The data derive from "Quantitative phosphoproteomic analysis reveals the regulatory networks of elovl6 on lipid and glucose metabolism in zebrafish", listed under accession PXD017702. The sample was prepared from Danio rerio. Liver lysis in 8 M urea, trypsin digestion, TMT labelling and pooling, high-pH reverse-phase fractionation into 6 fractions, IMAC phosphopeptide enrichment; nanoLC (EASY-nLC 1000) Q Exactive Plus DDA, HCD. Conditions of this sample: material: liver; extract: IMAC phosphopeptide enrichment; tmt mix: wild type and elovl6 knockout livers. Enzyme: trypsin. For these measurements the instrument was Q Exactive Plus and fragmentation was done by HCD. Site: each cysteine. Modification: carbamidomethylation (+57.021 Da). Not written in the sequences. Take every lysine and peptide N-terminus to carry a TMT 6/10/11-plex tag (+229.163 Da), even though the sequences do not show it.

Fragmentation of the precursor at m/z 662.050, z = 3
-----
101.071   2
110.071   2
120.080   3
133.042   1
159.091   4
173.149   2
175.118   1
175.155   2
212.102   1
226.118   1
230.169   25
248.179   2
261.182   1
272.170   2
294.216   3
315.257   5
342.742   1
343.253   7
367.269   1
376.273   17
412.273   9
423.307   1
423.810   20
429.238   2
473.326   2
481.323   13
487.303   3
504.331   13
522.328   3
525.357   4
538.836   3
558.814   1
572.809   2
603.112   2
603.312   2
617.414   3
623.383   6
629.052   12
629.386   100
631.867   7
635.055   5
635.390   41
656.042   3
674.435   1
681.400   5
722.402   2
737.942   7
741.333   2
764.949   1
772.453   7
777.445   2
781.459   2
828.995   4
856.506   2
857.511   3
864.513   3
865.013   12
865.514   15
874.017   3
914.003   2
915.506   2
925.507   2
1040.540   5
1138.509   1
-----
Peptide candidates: {"IS[Phospho]LVGEDDLKK": "confident"}
Molecular formula: C77[13C]12H154N16[15N]3O28P | Monoisotopic mass: 1983.1262 Da | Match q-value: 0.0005 | Protein: Protein scribble homolog (scrib, Q4H4B6) | Residues: 1425-1435 | Protein's organism: Danio rerio
Peak assignments:
-----
101.071   2 <n/a>
110.071   2 <n/a>
120.080   3 <n/a>
133.042   1 <n/a>
159.091   4 <n/a>
173.149   2 <n/a>
175.118   1 <n/a>
175.155   2 <n/a>
212.102   1 <n/a>
226.118   1 <n/a>
230.169   25 <cleaved tag>
248.179   2 <n/a>
261.182   1 <n/a>
272.170   2 <n/a>
294.216   3 <n/a>
315.257   5 <a1>
342.742   1 <n/a>
343.253   7 <b1>
367.269   1 <y2++>
376.273   17 <y1>
412.273   9 <b2-H3PO4>
423.307   1 <n/a>
423.810   20 <y3++>
429.238   2 <n/a>
473.326   2 <n/a>
481.323   13 <y4++>
487.303   3 <n/a>
504.331   13 <n/a>
522.328   3 <n/a>
525.357   4 <b3-H3PO4>
538.836   3 <y5++>
558.814   1 <n/a>
572.809   2 <n/a>
603.112   2 <n/a>
603.312   2 <n/a>
617.414   3 <n/a>
623.383   6 <n/a>
629.052   12 <n/a>
629.386   100 <precursor-H3PO4+++>
631.867   7 <y7++>
635.055   5 <n/a>
635.390   41 <n/a>
656.042   3 <precursor-H2O+++>
674.435   1 <n/a>
681.400   5 <y8++>
722.402   2 <b4>
737.942   7 <y9++>
741.333   2 <n/a>
764.949   1 <n/a>
772.453   7 <y10-H3PO4++>
777.445   2 <n/a>
781.459   2 <n/a>
828.995   4 <n/a>
856.506   2 <n/a>
857.511   3 <n/a>
864.513   3 <n/a>
865.013   12 <n/a>
865.514   15 <n/a>
874.017   3 <n/a>
914.003   2 <n/a>
915.506   2 <n/a>
925.507   2 <b7-H3PO4>
1040.540   5 <b8-H3PO4>
1138.509   1 <b8>
-----